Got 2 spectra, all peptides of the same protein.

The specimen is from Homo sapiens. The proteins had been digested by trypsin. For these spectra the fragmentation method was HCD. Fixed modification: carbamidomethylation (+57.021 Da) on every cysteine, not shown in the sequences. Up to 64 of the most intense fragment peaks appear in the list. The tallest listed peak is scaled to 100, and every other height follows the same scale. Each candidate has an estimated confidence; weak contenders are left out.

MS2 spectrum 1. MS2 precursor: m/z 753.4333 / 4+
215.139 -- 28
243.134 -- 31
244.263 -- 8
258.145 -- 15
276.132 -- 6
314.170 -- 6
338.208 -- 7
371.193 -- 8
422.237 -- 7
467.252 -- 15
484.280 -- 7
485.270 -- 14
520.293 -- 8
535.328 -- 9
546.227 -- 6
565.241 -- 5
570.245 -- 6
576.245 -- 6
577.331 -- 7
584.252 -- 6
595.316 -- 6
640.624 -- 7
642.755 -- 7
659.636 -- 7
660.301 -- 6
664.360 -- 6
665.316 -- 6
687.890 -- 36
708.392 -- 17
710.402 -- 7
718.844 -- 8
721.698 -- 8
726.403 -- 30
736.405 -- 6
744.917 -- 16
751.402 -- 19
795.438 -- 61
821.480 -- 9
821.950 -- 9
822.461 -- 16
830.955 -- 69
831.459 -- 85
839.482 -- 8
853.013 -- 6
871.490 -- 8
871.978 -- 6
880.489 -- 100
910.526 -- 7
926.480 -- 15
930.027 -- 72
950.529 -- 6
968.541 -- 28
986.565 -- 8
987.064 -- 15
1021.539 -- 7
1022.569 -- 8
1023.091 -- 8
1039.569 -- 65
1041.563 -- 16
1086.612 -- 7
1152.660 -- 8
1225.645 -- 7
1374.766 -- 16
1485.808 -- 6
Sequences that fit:
#1 EILEQLLEAIVVATNPSGRLISELFQK (90%)
What each peak is:
a2 215.139
b2 243.134
y2-NH3 258.145
int. FQ 276.132
int. LEA 314.170
b3-H2O 338.208
int. LEQ 371.193
y3 422.237
b4-H2O 467.252
int. ILEQ 484.280
b4 485.270
y4 535.328
b5-H2O 595.316
y5 664.360
y12++ 687.890
b6-H2O 708.392
b6 726.403
y13-NH3++ 736.405
y13++ 744.917
y6 751.402
y14++ 795.438
b7-H2O 821.480
y15-H2O++ 821.950
b7-NH3 822.461
y15++ 830.955
y15++ isotope 831.459
b7 839.482
y16-H2O++ 871.490
y16-NH3++ 871.978
y16++ 880.489
y17++ 930.027
b8-H2O 950.529
b8 968.541
y18++ 986.565
y18++ isotope 987.064
b9-H2O 1021.539
b9 1039.569
y20++ 1086.612
b10 1152.660
y12 1374.766

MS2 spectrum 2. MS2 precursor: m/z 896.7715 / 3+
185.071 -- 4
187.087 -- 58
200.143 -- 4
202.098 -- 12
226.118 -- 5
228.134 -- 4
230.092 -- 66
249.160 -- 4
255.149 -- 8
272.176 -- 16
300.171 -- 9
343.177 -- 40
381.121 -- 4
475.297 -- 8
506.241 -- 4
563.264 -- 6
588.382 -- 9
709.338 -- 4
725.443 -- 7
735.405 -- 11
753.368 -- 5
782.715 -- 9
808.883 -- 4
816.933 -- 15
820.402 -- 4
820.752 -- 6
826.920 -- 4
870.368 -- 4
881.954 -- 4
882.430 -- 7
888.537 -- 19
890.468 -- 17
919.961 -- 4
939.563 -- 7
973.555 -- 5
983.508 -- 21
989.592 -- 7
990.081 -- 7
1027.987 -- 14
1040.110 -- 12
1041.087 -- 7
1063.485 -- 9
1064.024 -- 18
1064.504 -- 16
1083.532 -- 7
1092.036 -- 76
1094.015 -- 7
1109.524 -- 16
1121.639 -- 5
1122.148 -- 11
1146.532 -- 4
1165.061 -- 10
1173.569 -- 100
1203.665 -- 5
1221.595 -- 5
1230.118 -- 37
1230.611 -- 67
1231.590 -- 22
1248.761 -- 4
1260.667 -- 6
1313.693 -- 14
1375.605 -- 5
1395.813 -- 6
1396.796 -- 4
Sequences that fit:
#1 (carb)-WLYGCWFYRPNETFHLATRK (99%)
What each peak is:
a1 202.098
b1 230.092
b2 343.177
int. YGC 381.121
y4 475.297
b3 506.241
b4 563.264
y5 588.382
y6 725.443
y12++ 735.405
y18+++ 782.715
y13++ 816.933
y14-NH3++ 881.954
y14++ 890.468
y8 973.555
y15++ 983.508
y17-NH3++ 1083.532
y17++ 1092.036
y18-NH3++ 1165.061
y18++ 1173.569
y19-NH3++ 1221.595
y19++ 1230.118
y19++ isotope 1230.611
y11 1313.693
b9 1375.605

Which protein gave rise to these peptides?
Protein polybromo-1 (PBRM1, Q86U86).